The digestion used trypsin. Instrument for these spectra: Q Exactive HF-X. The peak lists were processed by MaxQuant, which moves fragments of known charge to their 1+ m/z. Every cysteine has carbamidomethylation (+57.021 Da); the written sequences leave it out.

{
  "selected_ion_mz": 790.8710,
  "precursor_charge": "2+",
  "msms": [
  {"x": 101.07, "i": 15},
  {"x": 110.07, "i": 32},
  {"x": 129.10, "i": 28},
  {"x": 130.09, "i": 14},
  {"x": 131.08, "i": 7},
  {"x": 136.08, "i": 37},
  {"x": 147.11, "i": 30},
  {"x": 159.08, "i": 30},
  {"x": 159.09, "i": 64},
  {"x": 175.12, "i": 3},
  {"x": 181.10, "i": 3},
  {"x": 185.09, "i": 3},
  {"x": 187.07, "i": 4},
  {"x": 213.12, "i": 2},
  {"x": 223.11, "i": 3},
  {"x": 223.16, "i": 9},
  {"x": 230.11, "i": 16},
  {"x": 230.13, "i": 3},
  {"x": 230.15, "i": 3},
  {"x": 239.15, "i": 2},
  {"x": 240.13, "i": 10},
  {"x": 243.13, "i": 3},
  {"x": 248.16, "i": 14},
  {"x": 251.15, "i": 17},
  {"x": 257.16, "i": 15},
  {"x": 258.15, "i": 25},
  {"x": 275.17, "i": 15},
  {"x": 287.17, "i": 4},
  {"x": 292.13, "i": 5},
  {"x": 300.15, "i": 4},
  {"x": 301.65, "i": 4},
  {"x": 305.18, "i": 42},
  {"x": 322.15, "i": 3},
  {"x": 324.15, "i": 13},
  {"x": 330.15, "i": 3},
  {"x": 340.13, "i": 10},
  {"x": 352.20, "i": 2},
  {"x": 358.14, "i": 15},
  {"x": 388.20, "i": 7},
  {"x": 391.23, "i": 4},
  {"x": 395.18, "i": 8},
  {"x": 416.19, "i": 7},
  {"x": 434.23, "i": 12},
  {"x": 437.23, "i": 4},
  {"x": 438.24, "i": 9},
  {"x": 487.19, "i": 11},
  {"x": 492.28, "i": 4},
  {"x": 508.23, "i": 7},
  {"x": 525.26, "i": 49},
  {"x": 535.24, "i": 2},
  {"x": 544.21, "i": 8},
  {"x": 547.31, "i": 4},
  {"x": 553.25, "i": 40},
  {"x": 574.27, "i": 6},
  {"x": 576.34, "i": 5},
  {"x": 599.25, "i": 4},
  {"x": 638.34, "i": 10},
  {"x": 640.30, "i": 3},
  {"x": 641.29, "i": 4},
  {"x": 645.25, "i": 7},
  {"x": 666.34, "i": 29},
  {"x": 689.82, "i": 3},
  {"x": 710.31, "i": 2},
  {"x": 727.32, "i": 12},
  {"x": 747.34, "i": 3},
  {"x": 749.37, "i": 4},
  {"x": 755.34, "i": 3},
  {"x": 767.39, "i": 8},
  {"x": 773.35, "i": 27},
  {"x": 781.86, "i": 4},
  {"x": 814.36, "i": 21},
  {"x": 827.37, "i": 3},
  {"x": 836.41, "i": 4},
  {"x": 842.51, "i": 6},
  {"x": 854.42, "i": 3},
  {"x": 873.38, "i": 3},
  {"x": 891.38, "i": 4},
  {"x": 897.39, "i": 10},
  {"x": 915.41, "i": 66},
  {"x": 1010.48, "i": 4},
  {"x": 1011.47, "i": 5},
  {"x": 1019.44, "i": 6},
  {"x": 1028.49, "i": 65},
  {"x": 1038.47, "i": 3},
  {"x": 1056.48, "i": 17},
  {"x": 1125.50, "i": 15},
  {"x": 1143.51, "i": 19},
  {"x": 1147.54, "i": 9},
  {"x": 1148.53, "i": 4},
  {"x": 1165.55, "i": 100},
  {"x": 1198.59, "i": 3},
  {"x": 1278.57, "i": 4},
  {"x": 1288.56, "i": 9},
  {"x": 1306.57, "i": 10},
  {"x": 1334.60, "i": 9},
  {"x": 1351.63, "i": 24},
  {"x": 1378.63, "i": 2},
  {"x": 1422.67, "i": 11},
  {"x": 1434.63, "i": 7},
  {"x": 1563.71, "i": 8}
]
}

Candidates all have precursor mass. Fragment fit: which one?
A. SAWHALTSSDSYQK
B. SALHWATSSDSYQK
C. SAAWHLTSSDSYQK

C: SAAWHLTSSDSYQK. Matched b and y ions per candidate: 20 for A, 18 for B and 23 for C.

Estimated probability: 99%
Peak assignments: 101.07 Q immonium, 110.07 H immonium, 129.10 y1-H2O, 130.09 y1-NH3, 131.08 a2, 136.08 Y immonium, 147.11 y1, 159.08 b2, 159.09 W immonium, 223.16 internal HL-CO, 230.11 b3, 251.15 internal HL, 257.16 y2-H2O, 258.15 y2-NH3, 275.17 y2, 292.13 internal YQ, 324.15 internal WH, 352.20 internal HLT, 388.20 a4, 395.18 internal AWH, 416.19 b4, 437.23 internal WHL, 438.24 y3, 525.26 y4, 535.24 b5-H2O, 553.25 b5, 574.27 y10-H2O^2+, 638.34 a6, 640.30 y5, 666.34 b6, 727.32 y6, 749.37 b7-H2O, 767.39 b7, 781.86 precursor-H2O^2+, 814.36 y7, 836.41 b8-H2O, 854.42 b8, 897.39 y8-H2O, 915.41 y8, 1010.48 y9-H2O, 1011.47 y9-NH3, 1028.49 y9, 1038.47 b10-H2O, 1056.48 b10, 1125.50 b11-H2O, 1143.51 b11, 1147.54 y10-H2O, 1148.53 y10-NH3, 1165.55 y10, 1278.57 a12, 1288.56 b12-H2O, 1306.57 b12, 1334.60 y11-NH3, 1351.63 y11, 1422.67 y12, 1434.63 b13